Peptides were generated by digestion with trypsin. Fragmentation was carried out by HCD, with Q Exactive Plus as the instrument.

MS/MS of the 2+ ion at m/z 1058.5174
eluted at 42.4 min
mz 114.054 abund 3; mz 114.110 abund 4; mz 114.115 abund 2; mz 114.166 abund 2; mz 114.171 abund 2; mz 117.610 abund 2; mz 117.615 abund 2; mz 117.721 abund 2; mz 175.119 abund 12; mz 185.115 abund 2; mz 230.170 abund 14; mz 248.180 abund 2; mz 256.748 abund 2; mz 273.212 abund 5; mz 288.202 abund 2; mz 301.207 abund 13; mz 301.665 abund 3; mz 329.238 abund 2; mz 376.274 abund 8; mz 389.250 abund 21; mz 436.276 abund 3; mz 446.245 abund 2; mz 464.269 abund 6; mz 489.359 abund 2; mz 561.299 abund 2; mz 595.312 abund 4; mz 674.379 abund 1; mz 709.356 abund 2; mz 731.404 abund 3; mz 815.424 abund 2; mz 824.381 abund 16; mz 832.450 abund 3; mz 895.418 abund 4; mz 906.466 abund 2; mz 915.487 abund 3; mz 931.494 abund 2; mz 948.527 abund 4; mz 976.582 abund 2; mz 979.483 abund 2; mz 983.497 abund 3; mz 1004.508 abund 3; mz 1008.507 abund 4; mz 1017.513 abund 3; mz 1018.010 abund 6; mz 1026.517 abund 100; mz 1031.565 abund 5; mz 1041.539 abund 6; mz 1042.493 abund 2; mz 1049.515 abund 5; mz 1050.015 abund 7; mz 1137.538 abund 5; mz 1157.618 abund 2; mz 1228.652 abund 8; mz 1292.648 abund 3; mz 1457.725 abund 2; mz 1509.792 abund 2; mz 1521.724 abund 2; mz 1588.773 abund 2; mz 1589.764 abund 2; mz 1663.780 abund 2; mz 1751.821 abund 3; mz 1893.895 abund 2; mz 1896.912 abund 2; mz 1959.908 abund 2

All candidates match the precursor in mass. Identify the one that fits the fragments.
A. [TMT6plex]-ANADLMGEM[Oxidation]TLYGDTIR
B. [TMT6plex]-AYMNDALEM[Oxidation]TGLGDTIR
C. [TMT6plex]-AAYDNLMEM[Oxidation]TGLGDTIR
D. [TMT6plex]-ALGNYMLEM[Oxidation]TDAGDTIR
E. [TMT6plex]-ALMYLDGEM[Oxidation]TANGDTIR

The answer is B, [TMT6plex]-AYMNDALEM[Oxidation]TGLGDTIR.

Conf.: secure
Fragment assignments: [(175.119, "y(1)"), (230.170, "cleaved tag"), (273.212, "a(1)"), (288.202, "y(2)"), (301.207, "b(1)"), (389.250, "y(3)"), (436.276, "a(2)"), (464.269, "b(2)"), (561.299, "y(5)"), (595.312, "b(3)"), (674.379, "y(6)"), (709.356, "b(4)"), (731.404, "y(7)"), (815.424, "y(8)-NH3"), (824.381, "b(5)"), (832.450, "y(8)"), (895.418, "b(6)"), (915.487, "y(9)-CH4SO"), (979.483, "y(9)"), (1008.507, "b(7)"), (1026.517, "p-CH4SO++"), (1049.515, "p-H2O++"), (1050.015, "p-H2O++ isotope"), (1137.538, "b(8)"), (1157.618, "y(11)-CH4SO"), (1228.652, "y(12)-CH4SO"), (1292.648, "y(12)"), (1457.725, "y(14)-CH4SO"), (1521.724, "y(14)"), (1663.780, "b(14)-CH4SO"), (1751.821, "y(16)-CH4SO")]